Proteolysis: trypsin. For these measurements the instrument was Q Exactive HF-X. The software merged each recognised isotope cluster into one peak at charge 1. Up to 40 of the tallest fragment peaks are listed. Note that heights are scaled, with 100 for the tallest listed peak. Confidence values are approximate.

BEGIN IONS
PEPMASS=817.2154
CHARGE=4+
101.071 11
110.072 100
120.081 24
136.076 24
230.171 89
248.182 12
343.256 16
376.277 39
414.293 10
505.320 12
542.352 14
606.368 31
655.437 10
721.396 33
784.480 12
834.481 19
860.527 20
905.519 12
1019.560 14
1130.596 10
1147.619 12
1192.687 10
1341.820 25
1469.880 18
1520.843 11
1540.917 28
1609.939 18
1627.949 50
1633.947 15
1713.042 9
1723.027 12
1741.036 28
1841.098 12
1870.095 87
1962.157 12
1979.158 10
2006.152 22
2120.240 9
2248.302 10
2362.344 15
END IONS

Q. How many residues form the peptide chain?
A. The peptide is 23 residues long.

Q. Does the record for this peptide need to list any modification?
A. Yes, this peptide has a TMT 6/10/11-plex tag on the N-terminus, a TMT 6/10/11-plex tag on K8 and a TMT 6/10/11-plex tag on K23.

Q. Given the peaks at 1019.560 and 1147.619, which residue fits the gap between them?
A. Delta = 128.059; match: glutamine (Q) (residue mass 128.059).

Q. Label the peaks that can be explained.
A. 376.277 -> y1; 505.320 -> y2; 606.368 -> y3; 721.396 -> y4; 834.481 -> y5; 905.519 -> y6; 1019.560 -> y7; 1147.619 -> y8; 343.256 -> b1; 414.293 -> b2; 542.352 -> b3; 655.437 -> b4; 784.480 -> b5; 1341.820 -> b8; 1469.880 -> b9; 1540.917 -> b10; 1627.949 -> b11; 1741.036 -> b12; 2006.152 -> b14; 1130.596 -> y8-NH3; 1609.939 -> b11-H2O; 1723.027 -> b12-H2O; 1713.042 -> a12; 101.071 -> Imm-Q; 110.072 -> Imm-H; 230.171 -> intact tag

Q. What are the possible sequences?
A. [TMT6plex]-LAQLEEAK[TMT6plex]QASIQHIQNAIDTEK[TMT6plex] 0.99